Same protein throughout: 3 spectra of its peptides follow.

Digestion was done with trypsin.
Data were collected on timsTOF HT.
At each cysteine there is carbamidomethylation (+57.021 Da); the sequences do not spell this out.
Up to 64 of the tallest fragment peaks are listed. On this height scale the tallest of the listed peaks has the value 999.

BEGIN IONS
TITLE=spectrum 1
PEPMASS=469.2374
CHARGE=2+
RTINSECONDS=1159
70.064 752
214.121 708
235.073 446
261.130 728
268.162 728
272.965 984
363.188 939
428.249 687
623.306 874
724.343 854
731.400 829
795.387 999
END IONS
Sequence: AAATLM[+15.9949]SEK, probability 99%
Peaks accounted for:
795.39: y7
363.19: y3
623.31: y5
724.34: y6
214.12: b3
428.25: b5
235.07: int M[+15.9949]S

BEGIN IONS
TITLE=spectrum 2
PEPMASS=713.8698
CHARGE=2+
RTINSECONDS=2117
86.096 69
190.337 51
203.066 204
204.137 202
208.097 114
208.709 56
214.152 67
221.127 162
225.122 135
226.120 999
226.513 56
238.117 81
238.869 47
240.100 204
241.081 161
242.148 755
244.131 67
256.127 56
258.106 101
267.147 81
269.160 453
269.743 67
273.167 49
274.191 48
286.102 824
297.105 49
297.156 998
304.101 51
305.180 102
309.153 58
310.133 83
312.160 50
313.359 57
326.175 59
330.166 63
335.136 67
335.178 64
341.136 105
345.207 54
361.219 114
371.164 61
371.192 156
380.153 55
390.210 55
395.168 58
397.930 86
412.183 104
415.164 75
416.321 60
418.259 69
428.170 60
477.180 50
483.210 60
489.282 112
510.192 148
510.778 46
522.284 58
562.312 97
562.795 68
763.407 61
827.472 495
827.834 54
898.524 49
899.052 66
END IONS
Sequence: DSTPGAAPQIQSVR, probability 99%
Peaks accounted for:
226.12: int PGA
297.16: int APQ
286.10: b3-18
827.47: y7
203.07: b2
361.22: y3
489.28: y4
562.31: y11^2+
238.12: int TPG-18
86.10: imm(L/I)
256.13: int TPG
898.52: y8
274.19: y2

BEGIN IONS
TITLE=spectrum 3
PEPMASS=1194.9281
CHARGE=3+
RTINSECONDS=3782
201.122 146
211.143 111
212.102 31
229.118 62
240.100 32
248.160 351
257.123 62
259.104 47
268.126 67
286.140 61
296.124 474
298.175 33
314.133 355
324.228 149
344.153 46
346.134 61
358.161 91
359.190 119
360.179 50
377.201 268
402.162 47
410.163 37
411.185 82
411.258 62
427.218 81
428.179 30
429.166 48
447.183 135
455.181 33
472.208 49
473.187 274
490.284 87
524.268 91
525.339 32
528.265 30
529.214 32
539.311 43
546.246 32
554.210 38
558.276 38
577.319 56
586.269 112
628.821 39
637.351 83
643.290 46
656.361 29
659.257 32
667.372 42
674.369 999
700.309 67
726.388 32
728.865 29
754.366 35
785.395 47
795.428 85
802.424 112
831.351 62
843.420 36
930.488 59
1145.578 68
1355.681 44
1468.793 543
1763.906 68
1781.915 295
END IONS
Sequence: DLEDLGGMKPTVVTSSGNPSEPLLSQQQPSLETK, probability 99%
Peaks accounted for:
674.37: y6
1468.79: y13
296.12: int PSE-18
314.13: int PSE
248.16: y2
1781.92: y16
473.19: b4
377.20: y3
324.23: int PLL
201.12: a2
359.19: y3-18
586.27: b5
802.42: y7
211.14: int PL
524.27: int PSEPL
358.16: b3
490.28: y4
637.35: int PSEPLL
411.19: int PSEP
427.22: int SEPL
1145.58: y10
1763.91: y16-18
700.31: b7
831.35: b8
411.26: int PLLS
257.12: int QQ
229.12: b2
286.14: int DLG
346.13: int SSGN
930.49: y8
577.32: y5
360.18: y3-17
785.40: y7-17
259.10: int SGN
643.29: b6
344.15: int SQQ
1355.68: b13
667.37: int PLLSQQ
558.28: a5
298.18: int PTV
455.18: b4-18
726.39: y13-17^2+
212.10: int NP
428.18: int NPSE
528.27: int PSLET
656.36: y6-18
728.87: b14^2+

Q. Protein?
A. Anion exchange protein (SLC4A1, A0ABI7ZBZ1, Felis catus).

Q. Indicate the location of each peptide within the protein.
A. DLEDLGGMKPTVVTSSGNPSEPLLSQQQPSLETK (202-235), AAATLMSEK (328-336), DSTPGAAPQIQSVR (792-805).

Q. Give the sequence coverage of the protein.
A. 57 of 960 residues (6%).